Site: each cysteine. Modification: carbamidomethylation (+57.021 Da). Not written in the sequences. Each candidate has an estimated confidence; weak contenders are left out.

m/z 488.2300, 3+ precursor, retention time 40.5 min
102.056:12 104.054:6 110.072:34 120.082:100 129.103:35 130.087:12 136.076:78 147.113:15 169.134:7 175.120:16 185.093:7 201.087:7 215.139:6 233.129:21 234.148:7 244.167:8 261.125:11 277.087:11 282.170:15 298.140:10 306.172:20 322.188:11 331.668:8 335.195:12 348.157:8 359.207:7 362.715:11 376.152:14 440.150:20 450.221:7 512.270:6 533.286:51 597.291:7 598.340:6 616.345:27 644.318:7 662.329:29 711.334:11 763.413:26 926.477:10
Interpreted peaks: 147.113 [y1 +K], 244.167 [y2 +P], 616.345 [y5 +ESR], 763.413 [y6 +F], 926.477 [y7 +Y], 512.270 [y8++ +P], 277.087 [b2 +M[+15.9949]E], 440.150 [b3 +Y], 129.103 [y1-H2O], 130.087 [y1-NH3], 598.340 [y5-H2O], 376.152 [b3-CH4SO], 233.129 [internal-YP-CO], 261.125 [internal-YP], 102.056 [E immonium], 104.054 [M immonium], 120.082 [F immonium], 136.076 [Y immonium]
Sequence: M[+15.9949]EYPYFESRPK
Assignment confidence: 0.99
Chemical formula: C67H95N15O20S; Mass error: +5.7 ppm; Intensity explained: 58%; Bond coverage: 7 of 10; Residues the ladder does not order: M1-E2, E7-R9
Probably mixed in: HKEMLLNFDTSK (3+, m/z 488.25): 234.148 [y2], 335.195 [y3], 450.221 [y4], 597.291 [y5], 711.334 [y6]

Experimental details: The study's record names Candidatus Kuenenia stuttgartensis and Candidatus Brocadia sapporoensis. Recorded for this sample: material: enrichment culture biomass. Proteins were subjected to digestion with trypsin. Fragmentation by HCD; spectra measured on Q Exactive.